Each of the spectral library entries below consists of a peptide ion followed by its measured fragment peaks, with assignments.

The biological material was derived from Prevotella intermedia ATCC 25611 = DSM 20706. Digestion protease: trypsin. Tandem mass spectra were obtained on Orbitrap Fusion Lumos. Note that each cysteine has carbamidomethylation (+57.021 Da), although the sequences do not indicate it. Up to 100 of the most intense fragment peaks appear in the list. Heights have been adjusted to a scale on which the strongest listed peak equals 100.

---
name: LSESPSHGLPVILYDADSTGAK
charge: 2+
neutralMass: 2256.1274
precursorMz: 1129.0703
peak_mz: [110.071, 129.102, 130.086, 136.075, 147.112, 169.096, 169.133, 175.086, 175.118, 178.243, 185.091, 195.087, 197.128, 201.123, 217.081, 218.149, 227.102, 240.134, 251.150, 275.171, 278.113, 286.103, 290.160, 294.156, 308.171, 310.114, 310.212, 312.155, 330.166, 376.219, 379.171, 399.187, 407.155, 417.198, 423.296, 431.236, 463.251, 465.161, 492.256, 517.273, 551.293, 552.788, 578.278, 609.329, 649.315, 677.301, 692.336, 701.386, 708.331, 709.328, 710.346, 720.330, 738.342, 747.414, 764.342, 767.369, 777.353, 795.364, 828.933, 829.433, 861.369, 872.446, 875.510, 879.377, 880.453, 887.451, 890.436, 908.447, 920.977, 927.407, 964.488, 980.425, 1005.499, 1025.536, 1040.489, 1076.567, 1104.569, 1111.564, 1120.066, 1153.573, 1216.634, 1217.649, 1252.637, 1278.642, 1317.678, 1330.736, 1331.722, 1332.701, 1349.695, 1446.726, 1462.779, 1493.802, 1519.800, 1608.824, 1656.855, 1743.893, 1794.894, 1795.889, 1807.904, 1840.948]
intensity: [10, 11, 7, 6, 12, 4, 4, 6, 6, 7, 5, 5, 7, 5, 5, 8, 5, 5, 5, 24, 7, 4, 5, 4, 8, 7, 11, 5, 4, 19, 7, 5, 7, 8, 8, 8, 37, 5, 19, 16, 4, 6, 14, 5, 36, 5, 5, 5, 4, 4, 18, 10, 16, 6, 22, 8, 11, 45, 4, 5, 8, 7, 8, 5, 26, 8, 13, 66, 8, 25, 9, 6, 5, 4, 27, 5, 27, 9, 8, 18, 10, 29, 5, 4, 5, 15, 13, 6, 100, 4, 10, 5, 32, 9, 6, 8, 4, 6, 4, 4]
ion: ["imm(H)", "y(1)-H2O", "y(1)-NH3", "imm(Y)", "y(1)", null, "internal PV-CO", null, null, null, "internal SP", "internal HG", "internal PV", "b(2)", "internal SE", "y(2)", null, null, null, "y(3)", null, null, null, null, "internal HGL", null, "internal LPV", "b(3)-H2O", "b(3)", "y(4)", "internal PSHG", "b(4)-H2O", null, "b(4)", "internal LPVI", null, "y(5)", "internal YDAD", "internal PSHGL", null, null, "b(11)^2", "y(6)", "b(12)^2", "y(7)", null, null, "internal PVILYD", null, null, "a(7)", "b(7)-H2O", "b(7)", null, "y(8)", "a(8)", "b(8)-H2O", "b(8)", "y(16)^2", "y(16)^2 iso1", null, "y(17)^2", null, null, "a(9)", null, "b(9)-H2O", "b(9)", "y(18)^2", "y(9)", "y(19)^2", null, "b(10)", null, "y(10)", "a(11)", "b(11)", null, "prec-H2O^2", "y(11)", null, "b(12)", "y(12)", null, null, "b(13)", null, null, "y(13)", null, "y(14)", "b(14)", "y(15)", "b(15)", "y(16)", "y(17)", "b(17)", "b(17) iso1", null, "y(18)"]
Match confidence: confident, 99%

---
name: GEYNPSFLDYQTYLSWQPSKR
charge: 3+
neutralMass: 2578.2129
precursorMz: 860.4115
peak_mz: [120.080, 127.050, 129.102, 136.075, 141.065, 157.097, 159.076, 159.091, 167.081, 175.118, 181.097, 185.092, 187.071, 207.113, 212.103, 233.092, 233.165, 235.107, 239.066, 247.107, 250.118, 251.102, 256.092, 261.087, 265.118, 274.119, 275.103, 278.113, 292.129, 293.113, 305.113, 313.187, 314.150, 332.124, 332.160, 350.134, 376.187, 393.178, 401.145, 401.182, 407.156, 417.250, 419.156, 444.738, 445.244, 447.152, 463.218, 464.177, 470.273, 487.299, 501.280, 514.266, 542.262, 544.205, 560.271, 598.334, 613.224, 615.357, 633.337, 688.855, 697.365, 705.323, 706.022, 706.356, 723.336, 740.365, 778.897, 801.437, 827.899, 836.410, 851.393, 871.445, 883.939, 888.468, 892.951, 934.432, 952.439, 966.485, 966.986, 983.546, 984.523, 1001.552, 1010.003, 1049.525, 1050.023, 1058.528, 1097.489, 1115.534, 1116.051, 1164.615, 1228.594, 1265.663, 1375.709, 1376.698, 1393.722, 1556.784, 1654.792, 1671.810, 1672.813, 1784.896]
intensity: [8, 3, 3, 100, 7, 4, 11, 4, 8, 14, 3, 10, 16, 3, 5, 12, 3, 4, 5, 3, 9, 3, 6, 5, 4, 2, 3, 35, 4, 2, 3, 3, 11, 4, 11, 13, 5, 2, 4, 2, 3, 5, 12, 3, 6, 4, 3, 5, 5, 56, 3, 5, 6, 2, 21, 4, 2, 20, 2, 2, 3, 3, 3, 7, 4, 2, 9, 20, 3, 8, 6, 3, 2, 54, 8, 4, 4, 7, 9, 2, 2, 29, 9, 4, 6, 38, 2, 3, 4, 30, 2, 34, 2, 6, 17, 16, 2, 14, 15, 6]
ion: ["imm(F)", null, null, "imm(Y)", null, "internal PS-CO", "a(2)", "imm(W)", "internal PS-H2O", "y(1)", null, "internal PS", "b(2)", "internal SF-CO", "internal NP", null, null, "internal SF", null, "internal TY-H2O", "internal YN-CO", null, null, null, "internal TY", "internal SW", "internal EY-H2O", "internal YN", "internal YQ", "internal EY", null, "internal PSK", "internal PSF-H2O", "b(3)-H2O", "internal PSF", "b(3)", "internal FLD", "internal YQT", null, null, "internal EYN", null, null, "y(7)^2", "internal PSFL", "b(4)-NH3", "internal SFLD", "b(4)", "y(4)-NH3", "y(4)", "y(8)^2", null, null, "b(5)-NH3", "internal PSFLD", "y(5)-NH3", null, "y(5)", "y(10)^2", "y(11)-NH3^2", "y(11)^2", null, null, null, "internal PSFLDY", null, "y(12)^2", "y(6)", "y(13)-NH3^2", "y(13)^2", null, "y(7)-NH3", "y(14)-H2O^2", "y(7)", "y(14)^2", null, null, "y(15)^2", "y(15)^2 iso1", "y(8)-H2O", "y(8)-NH3", "y(8)", "y(16)^2", "y(17)-H2O^2", "y(17)-NH3^2", "y(17)^2", null, null, null, "y(9)", null, "y(10)", "y(11)-H2O", "y(11)-NH3", "y(11)", "y(12)", "y(13)-NH3", "y(13)", "y(13) iso1", "y(14)"]
Match confidence: confident, 99%

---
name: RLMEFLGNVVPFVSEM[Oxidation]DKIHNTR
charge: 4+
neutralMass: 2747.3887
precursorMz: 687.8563
peak_mz: [110.071, 120.081, 129.102, 130.065, 130.086, 136.076, 147.113, 159.091, 169.133, 171.113, 173.128, 175.119, 183.113, 183.149, 185.092, 185.165, 197.128, 200.139, 201.123, 211.144, 216.113, 217.133, 228.135, 231.098, 233.131, 234.145, 240.135, 244.166, 245.129, 249.160, 258.145, 261.125, 315.166, 342.178, 344.196, 390.211, 499.299, 527.269, 530.597, 571.336, 590.814, 595.294, 606.973, 623.800, 630.337, 639.342, 640.356, 672.385, 673.332, 673.833, 677.345, 682.331, 683.324, 714.864, 716.370, 724.393, 733.389, 741.427, 746.866, 747.867, 755.373, 763.388, 779.416, 789.388, 790.433, 795.393, 801.467, 803.428, 804.902, 805.413, 812.918, 813.416, 814.904, 835.446, 847.446, 861.953, 865.443, 866.450, 908.454, 909.951, 910.458, 916.508, 943.475, 948.505, 949.495, 961.495, 1014.513, 1017.561, 1032.566, 1060.563, 1062.567, 1122.593, 1143.623, 1146.565, 1159.625, 1180.619, 1182.580, 1247.599, 1251.631, 1262.663]
intensity: [46, 38, 46, 10, 11, 64, 21, 12, 15, 15, 16, 42, 11, 10, 13, 19, 25, 22, 17, 13, 11, 23, 17, 13, 13, 12, 13, 15, 29, 12, 12, 18, 12, 10, 12, 12, 18, 21, 21, 17, 10, 19, 11, 15, 21, 61, 11, 21, 17, 19, 34, 10, 23, 14, 10, 12, 11, 13, 10, 11, 11, 74, 15, 11, 14, 100, 15, 10, 11, 28, 27, 40, 10, 21, 20, 18, 19, 20, 19, 18, 27, 18, 17, 29, 44, 77, 18, 38, 22, 43, 29, 11, 12, 27, 14, 40, 11, 10, 12, 18]
ion: ["imm(H)", "imm(F)", null, null, null, null, null, null, null, null, null, "y(1)", null, null, null, null, null, null, "b(3)^2", null, null, null, null, null, null, null, null, null, null, null, null, null, null, null, "internal VPF", "y(3)", null, "y(4)", "y(13)^3", null, null, null, null, "y(10)^2", null, null, "y(5)", null, "y(11)^2", "y(11)^2 iso1", "b(5)", null, null, "y(12)-CH4SO^2", null, null, null, null, "y(12)^2", null, null, "y(13)-CH4SO^2", null, null, "b(6)", "y(13)^2", null, null, null, null, null, null, null, null, "b(7)", null, null, "y(7)-NH3", null, null, null, null, null, null, null, "b(8)", null, null, "a(9)", "b(9)", null, null, null, null, "b(10)", null, null, null, null, null]
Match confidence: confident, 99%

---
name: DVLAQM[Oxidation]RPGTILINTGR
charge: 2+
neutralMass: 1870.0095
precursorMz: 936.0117
peak_mz: [110.071, 129.102, 130.086, 136.076, 147.112, 175.118, 187.107, 213.159, 215.102, 227.102, 240.134, 274.103, 284.172, 328.186, 399.223, 430.204, 560.311, 599.357, 662.321, 766.420, 786.484, 820.399, 830.423, 846.497, 861.479, 861.983, 868.507, 868.998, 878.493, 882.001, 882.988, 895.004, 895.499, 903.469, 904.011, 917.980, 927.007, 927.496, 928.499, 1020.513, 1039.580, 1041.602, 1088.586, 1098.574, 1115.580, 1117.596, 1133.590, 1198.619, 1199.619, 1204.631, 1263.719, 1354.640, 1374.743, 1462.810, 1474.829, 1693.910]
intensity: [1, 4, 1, 1, 2, 3, 2, 2, 2, 2, 1, 2, 1, 2, 3, 1, 1, 1, 1, 2, 1, 1, 1, 9, 1, 2, 2, 1, 2, 2, 1, 2, 3, 1, 100, 1, 1, 3, 3, 2, 2, 8, 2, 1, 2, 4, 1, 1, 1, 2, 2, 2, 1, 1, 1, 1]
ion: [null, null, null, null, null, "y(1)", "a(2)", null, "b(2)", null, null, null, null, "b(3)", "b(4)", "y(4)-NH3", "y(5)", "y(11)^2", null, "b(7)-CH4SO", "y(7)", null, "b(7)", "y(16)-CH4SO^2", null, null, null, null, "y(16)^2", null, null, null, null, null, "prec-CH4SO^2", null, "prec-H2O^2", "prec-NH3^2", null, null, null, "y(10)", null, null, null, null, null, "b(11)", "b(11) iso1", null, null, null, null, null, "b(14)-CH4SO", null]
Match confidence: confident, 99%

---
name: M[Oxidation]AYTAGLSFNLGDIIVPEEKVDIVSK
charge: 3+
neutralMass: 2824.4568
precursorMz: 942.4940
peak_mz: [109.171, 110.071, 114.997, 120.080, 129.102, 130.086, 136.076, 147.113, 155.081, 159.091, 169.134, 171.113, 175.119, 178.245, 182.827, 183.113, 183.149, 185.952, 186.087, 191.085, 197.128, 199.107, 200.139, 201.124, 212.103, 213.159, 217.133, 219.080, 223.156, 227.175, 228.134, 229.118, 234.145, 235.108, 240.134, 243.134, 245.093, 251.151, 258.146, 262.119, 265.118, 286.139, 315.202, 318.145, 333.214, 349.153, 354.149, 356.146, 369.224, 382.143, 396.473, 399.225, 400.183, 401.885, 417.176, 446.299, 452.177, 462.238, 465.182, 478.270, 483.192, 484.241, 502.230, 555.352, 561.323, 572.317, 572.818, 573.259, 583.310, 608.236, 611.252, 612.097, 634.281, 660.338, 660.392, 698.336, 703.380, 724.333, 743.392, 748.366, 788.486, 797.404, 811.421, 910.490, 917.529, 976.459, 980.452, 997.528, 1077.630, 1137.123, 1143.627, 1185.524, 1242.694, 1323.589, 1355.781, 1357.617, 1469.862, 1620.797, 1640.911, 1764.943]
intensity: [3, 11, 3, 22, 27, 4, 42, 12, 11, 5, 5, 4, 11, 11, 4, 6, 6, 4, 4, 30, 7, 4, 8, 7, 6, 5, 5, 46, 7, 7, 10, 8, 22, 6, 10, 5, 4, 9, 9, 8, 6, 6, 5, 21, 10, 6, 6, 8, 11, 30, 5, 6, 10, 5, 6, 7, 6, 7, 15, 6, 7, 13, 8, 7, 11, 9, 14, 5, 12, 6, 6, 5, 5, 6, 8, 16, 5, 9, 7, 5, 7, 12, 24, 44, 7, 6, 8, 8, 8, 6, 100, 5, 26, 7, 21, 10, 6, 6, 12, 6]
ion: [null, null, null, "imm(F)", "y(1)-H2O", "y(1)-NH3", "imm(Y)", "y(1)", "b(2)-CH4SO", null, "internal VP-CO", "internal GL", null, null, null, "internal LS-H2O", null, null, null, "a(2)", "internal VP", null, "internal NL-CO", "internal LS", null, "internal IV", null, "b(2)", null, "internal II", "internal NL", "internal DI", "y(2)", "internal AY", "internal EK-H2O", null, null, null, "internal EK", "internal FN", "internal YT", "internal LGD", "y(3)-H2O", "b(3)-CH4SO", "y(3)", "internal SFN", "a(3)", "internal PEE", null, "b(3)", null, "internal LGDI", "internal NLGD", null, null, "y(4)", null, "internal LSFN", "b(4)-H2O", null, "b(4)", "internal PEEK", null, null, "y(5)", "y(10)^2", null, null, "internal PEEKV", null, "b(6)", null, null, "b(7)-CH4SO", "y(6)", "internal PEEKVD", null, "b(7)", null, null, "y(7)", null, null, null, "y(8)", null, null, null, null, null, "y(10)", null, "y(11)", null, "y(12)", "b(13)", null, null, "y(15)", null]
Match confidence: confident, 99%